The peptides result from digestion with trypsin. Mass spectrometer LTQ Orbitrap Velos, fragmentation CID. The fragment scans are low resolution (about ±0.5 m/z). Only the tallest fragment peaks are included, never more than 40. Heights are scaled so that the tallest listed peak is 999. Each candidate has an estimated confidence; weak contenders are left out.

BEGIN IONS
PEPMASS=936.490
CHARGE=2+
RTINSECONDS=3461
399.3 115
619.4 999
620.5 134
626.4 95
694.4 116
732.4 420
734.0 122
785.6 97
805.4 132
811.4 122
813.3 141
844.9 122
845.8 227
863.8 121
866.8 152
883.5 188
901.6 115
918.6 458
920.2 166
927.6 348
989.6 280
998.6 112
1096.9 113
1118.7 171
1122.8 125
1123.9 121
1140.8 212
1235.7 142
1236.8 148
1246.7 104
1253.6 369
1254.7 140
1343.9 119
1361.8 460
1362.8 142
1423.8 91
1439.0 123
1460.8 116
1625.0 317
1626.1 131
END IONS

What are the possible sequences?
ALNIVDQEGSLLGKGETQ (99%)

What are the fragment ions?
y6 = 619.4, y13 = 1361.8, y7 = 732.4, b12 = 1253.6, prec-H2O^2 = 927.6, b16 = 1625.0, y10 = 989.6, b11 = 1140.8, b8 = 883.5, y11 = 1118.7, b12-NH3 = 1236.8, b12-H2O = 1235.7, y13 M+1 = 1362.8, b16^2 = 813.3, b12 M+1 = 1254.7, y6 M+1 = 620.5, b16 M+1 = 1626.1, b11-H2O = 1122.8, b14 = 1439.0, b17^2 = 863.8, y14 = 1460.8, y12 = 1246.7, b6 = 626.4

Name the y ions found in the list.
y6, y7, y10, y11, y12, y13 and y14.

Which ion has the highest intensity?
The peak at m/z 619.4 comes from y6, that is, the last 6 residues (GKGETQ), charge 1+.

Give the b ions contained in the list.
b6, b8, b11, b12, b14, b16 and b17.